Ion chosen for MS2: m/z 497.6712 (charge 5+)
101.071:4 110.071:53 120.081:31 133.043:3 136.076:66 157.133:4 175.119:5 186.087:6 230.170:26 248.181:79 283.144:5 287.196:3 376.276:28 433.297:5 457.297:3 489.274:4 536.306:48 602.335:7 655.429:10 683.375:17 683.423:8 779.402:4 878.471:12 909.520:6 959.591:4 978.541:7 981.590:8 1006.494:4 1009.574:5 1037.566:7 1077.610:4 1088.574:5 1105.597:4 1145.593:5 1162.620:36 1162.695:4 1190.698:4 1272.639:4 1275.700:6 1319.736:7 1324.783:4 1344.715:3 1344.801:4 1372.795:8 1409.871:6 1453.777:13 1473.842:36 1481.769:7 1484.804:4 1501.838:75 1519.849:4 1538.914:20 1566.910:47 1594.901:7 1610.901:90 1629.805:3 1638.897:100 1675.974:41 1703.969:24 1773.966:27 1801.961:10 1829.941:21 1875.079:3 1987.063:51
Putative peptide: [TMT6plex]-GLSDK[TMT6plex]QREEHYFC[Carbamidomethyl]K[TMT6plex]
Est. probability: 0.99
Other contenders: none found
Error: -0.1 ppm | Share of listed intensity explained: 55% | Bond coverage: 8 of 13 | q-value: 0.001 | Measured neutral mass: 2483.320 Da
Annotated peaks: y1+ +K[TMT6plex] 376.276, y2+ +C[Carbamidomethyl] 536.306, y3+ +F 683.375, b4+ 602.335, b5+ +K[TMT6plex] 959.591, b8+ +QRE 1372.795, b9+ +E 1501.838, b10+ +H 1638.897, b11+ +Y 1801.961, b9-NH3+ 1484.804, a8+ 1344.801, a9+ 1473.842, a10+ 1610.901, a11+ 1773.966, imm(Q) 101.071, imm(H) 110.071, imm(F) 120.081, imm(C(cam)) 133.043, imm(Y) 136.076, whole tag 230.170

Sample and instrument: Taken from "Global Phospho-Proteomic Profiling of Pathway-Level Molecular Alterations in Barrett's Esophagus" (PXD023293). This sample is of Homo sapiens origin. Recorded for this sample: material: esophageal biopsy; multiplexed: Barrett's esophagus, paired adjacent normal and non-Barrett's control biopsies. Digestion protease: trypsin. The peptides were measured on Q Exactive HF-X. Fragment m/z values are singly charged equivalents where a charge could be assigned, and as recorded otherwise.